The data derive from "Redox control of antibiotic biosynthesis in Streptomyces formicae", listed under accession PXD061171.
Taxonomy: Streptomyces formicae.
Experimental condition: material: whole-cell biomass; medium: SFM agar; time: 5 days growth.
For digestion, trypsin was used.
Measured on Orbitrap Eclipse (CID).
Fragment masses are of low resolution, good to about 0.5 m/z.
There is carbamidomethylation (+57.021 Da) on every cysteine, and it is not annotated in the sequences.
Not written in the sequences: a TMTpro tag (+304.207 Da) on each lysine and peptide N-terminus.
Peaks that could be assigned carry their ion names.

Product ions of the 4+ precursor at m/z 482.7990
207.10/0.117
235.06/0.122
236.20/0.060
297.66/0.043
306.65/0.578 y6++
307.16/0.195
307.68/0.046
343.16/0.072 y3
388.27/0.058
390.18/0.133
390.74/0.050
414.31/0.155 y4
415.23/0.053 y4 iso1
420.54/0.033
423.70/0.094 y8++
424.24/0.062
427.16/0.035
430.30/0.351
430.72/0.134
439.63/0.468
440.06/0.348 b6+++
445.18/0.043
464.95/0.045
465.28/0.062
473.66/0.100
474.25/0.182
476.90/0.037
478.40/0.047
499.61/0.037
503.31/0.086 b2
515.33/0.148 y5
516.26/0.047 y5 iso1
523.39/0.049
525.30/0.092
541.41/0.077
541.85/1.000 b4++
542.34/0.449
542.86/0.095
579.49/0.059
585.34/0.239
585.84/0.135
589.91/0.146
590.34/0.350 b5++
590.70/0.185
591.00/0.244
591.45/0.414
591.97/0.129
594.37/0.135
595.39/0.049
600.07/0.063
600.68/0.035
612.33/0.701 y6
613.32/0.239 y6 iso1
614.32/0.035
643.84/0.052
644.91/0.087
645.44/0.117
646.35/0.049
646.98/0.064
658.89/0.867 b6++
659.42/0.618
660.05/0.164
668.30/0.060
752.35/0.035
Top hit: VVFKPHPTAPAR
Confidence: 0.99
Other candidates: n/a
Mods: only the fixed ones | Monoisotopic mass: 1927.1653 Da | Precursor error: +0.8 ppm | Explained intensity: 43% | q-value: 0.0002 | Protein: Uncharacterized protein (KY5_4994c, A0A291QEH9) | Protein's organism: Streptomyces formicae | Observed mass: 1927.167 Da | Order not fixed by the main ion series: V1-V2, F3-K4, P10-R12